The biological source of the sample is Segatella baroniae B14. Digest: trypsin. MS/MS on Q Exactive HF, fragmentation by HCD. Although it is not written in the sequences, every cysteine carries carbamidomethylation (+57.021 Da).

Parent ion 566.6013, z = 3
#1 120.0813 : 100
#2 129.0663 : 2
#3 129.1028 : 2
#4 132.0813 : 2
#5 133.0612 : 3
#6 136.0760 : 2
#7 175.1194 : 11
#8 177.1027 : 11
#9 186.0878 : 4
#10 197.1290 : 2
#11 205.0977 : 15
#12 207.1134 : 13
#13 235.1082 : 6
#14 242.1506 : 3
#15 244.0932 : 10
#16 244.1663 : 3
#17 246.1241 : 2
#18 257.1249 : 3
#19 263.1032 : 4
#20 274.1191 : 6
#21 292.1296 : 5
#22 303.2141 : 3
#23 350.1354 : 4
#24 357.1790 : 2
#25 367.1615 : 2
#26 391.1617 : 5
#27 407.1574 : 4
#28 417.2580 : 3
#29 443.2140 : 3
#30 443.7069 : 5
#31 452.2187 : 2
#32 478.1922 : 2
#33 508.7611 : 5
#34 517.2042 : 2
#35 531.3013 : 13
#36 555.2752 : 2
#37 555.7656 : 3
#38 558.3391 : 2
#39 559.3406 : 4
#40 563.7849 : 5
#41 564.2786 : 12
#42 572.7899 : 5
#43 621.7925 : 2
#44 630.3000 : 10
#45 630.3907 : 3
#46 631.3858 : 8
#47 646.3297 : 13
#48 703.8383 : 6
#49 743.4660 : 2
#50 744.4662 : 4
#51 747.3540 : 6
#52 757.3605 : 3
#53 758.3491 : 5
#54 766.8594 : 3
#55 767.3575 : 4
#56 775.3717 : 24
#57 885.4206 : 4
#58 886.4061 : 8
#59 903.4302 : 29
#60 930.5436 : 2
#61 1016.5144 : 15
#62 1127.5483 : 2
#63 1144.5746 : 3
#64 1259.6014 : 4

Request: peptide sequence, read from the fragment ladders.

For precursor m/z 566.6013 and charge 3+: neutral mass 1696.782 Da.

Reading the y ions from the C-terminus, with water plus a proton (19.018) as the start:
y1 175.1194: +156.1016 = R
y2 303.2141: +128.0947 = K
y3 417.2580: +114.0439 = N
y4 531.3013: +114.0433 = N
y5 646.3297: +115.0284 = D
y6 775.3717: +129.0420 = E
y7 903.4302: +128.0585 = Q
y8 1016.5144: +113.0842 = L/I
y9 1144.5746: +128.0602 = Q
y10 1259.6014: +115.0268 = D
Delta mass, final y ion to intact peptide (MH+): 438.19 = an unassigned stretch

From a start of one proton (1.007), the b ions read from the N-terminal end:
b2 205.0977: +204.0904 = a mass that would fit F + G
b3 292.1296: +87.0319 = S

From b 292.1296, y 1259.6014 and the neutral mass: 147.07 = F

Reading, N- to C-terminus: [204.0904 Da]SFDQLQEDNNKR (unresolved stretches are given as masses). Each L may be isoleucine.

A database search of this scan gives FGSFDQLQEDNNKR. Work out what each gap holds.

The gap of 204.0904 is FG, calculated 204.090.
The whole peptide comes to 1696.781 Da, against 1696.782 measured.

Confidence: secure, 99%
Peak identities:
120.0813 imm(F)
175.1194 y1
177.1027 a2
205.0977 b2
207.1134 internal SF-CO
235.1082 internal SF
242.1506 internal QL
244.0932 internal DQ
263.1032 internal FD
274.1191 b3-H2O
292.1296 b3
303.2141 y2
350.1354 internal SFD
357.1790 internal DQL
391.1617 internal FDQ
407.1574 internal GSFD
417.2580 y3
443.2140 y7-H2O²⁺
443.7069 y7-NH3²⁺
452.2187 y7²⁺
478.1922 internal SFDQ
508.7611 y8²⁺
531.3013 y4
563.7849 y9-H2O²⁺
564.2786 y9-NH3²⁺
572.7899 y9²⁺
621.7925 y10-NH3²⁺
630.3000 y10²⁺
646.3297 y5
703.8383 y11²⁺
747.3540 y12²⁺
757.3605 y6-H2O
758.3491 y6-NH3
766.8594 y13-H2O²⁺
767.3575 y13-NH3²⁺
775.3717 y6
885.4206 y7-H2O
886.4061 y7-NH3
903.4302 y7
1016.5144 y8
1127.5483 y9-NH3
1144.5746 y9
1259.6014 y10